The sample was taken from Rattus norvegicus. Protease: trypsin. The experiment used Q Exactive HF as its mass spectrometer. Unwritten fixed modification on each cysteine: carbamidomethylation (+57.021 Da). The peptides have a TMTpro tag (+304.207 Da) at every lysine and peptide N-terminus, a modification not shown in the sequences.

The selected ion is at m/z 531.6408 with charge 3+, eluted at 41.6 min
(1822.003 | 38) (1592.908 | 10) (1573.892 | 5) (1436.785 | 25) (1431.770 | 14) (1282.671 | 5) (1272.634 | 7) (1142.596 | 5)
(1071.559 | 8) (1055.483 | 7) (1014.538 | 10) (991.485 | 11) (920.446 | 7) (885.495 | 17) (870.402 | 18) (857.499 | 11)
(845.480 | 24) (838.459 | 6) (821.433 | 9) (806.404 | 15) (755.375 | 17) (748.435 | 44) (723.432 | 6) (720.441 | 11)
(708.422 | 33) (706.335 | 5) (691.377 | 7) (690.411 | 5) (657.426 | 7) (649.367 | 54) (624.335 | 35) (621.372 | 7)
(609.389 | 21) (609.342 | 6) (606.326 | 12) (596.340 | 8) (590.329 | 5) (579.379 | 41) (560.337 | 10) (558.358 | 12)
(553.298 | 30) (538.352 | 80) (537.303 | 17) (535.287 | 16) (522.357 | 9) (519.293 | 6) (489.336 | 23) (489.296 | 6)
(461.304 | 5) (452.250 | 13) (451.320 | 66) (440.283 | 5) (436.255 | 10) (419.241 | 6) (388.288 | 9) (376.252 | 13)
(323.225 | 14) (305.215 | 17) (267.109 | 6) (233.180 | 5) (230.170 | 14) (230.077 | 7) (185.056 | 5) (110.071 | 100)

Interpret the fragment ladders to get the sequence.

The precursor is at m/z 531.6408, its charge is 3+, and its neutral mass is 1591.901 Da.

y ions: C-terminus first, starting mass water plus a proton (19.018):
y1 451.320: +432.302 = K(+304.21)
y2 522.357: +71.037 = A
y3 579.379: +57.022 = G
y4 708.422: +129.043 = E
y5 845.480: +137.058 = H
The gap from the last y ion to the whole peptide (MH+) is 747.43, which corresponds to a gap of unknown composition

b series, read from the N-terminus, beginning at a proton (1.007):
b1 376.252: +375.245 = A with the terminal +304.21
b2 489.336: +113.084 = L/I
b3 649.367: +160.031 = C(+57.02)
b4 748.435: +99.068 = V
b5 885.495: +137.060 = H
b6 1014.538: +129.043 = E
b7 1071.559: +57.021 = G
b8 1142.596: +71.037 = A
Between the last b ion and the whole peptide (MH+ - H2O): 432.30 = K(+304.21)

The sequence assigned to this spectrum is AICVHEGAK, and its computed mass is 1591.900 Da. Telling L from I takes more than these masses.

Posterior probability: 99%
Fragment assignments: {"imm. H": 110.071, "HE internal": 267.109, "intact tag": 305.215, "b1": 376.252, "y1": 451.320, "b2": 489.336, "y2": 522.357, "y3": 579.379, "y8^2": 609.342, "a3": 621.372, "b3": 649.367, "y4-18": 690.411, "y4": 708.422, "a4": 720.441, "b4": 748.435, "y5": 845.480, "a5": 857.499, "b5": 885.495, "b6": 1014.538, "b7": 1071.559, "b8": 1142.596, "p": 1592.908}
Likely also present: M[Oxidation]TAMDNASK/3 at m/z 531.61, with y2 538.352, b2 553.298, y3 609.389, b3 624.335, y4 723.432, b4 755.375, y5 838.459, b5 870.402, b7 1055.483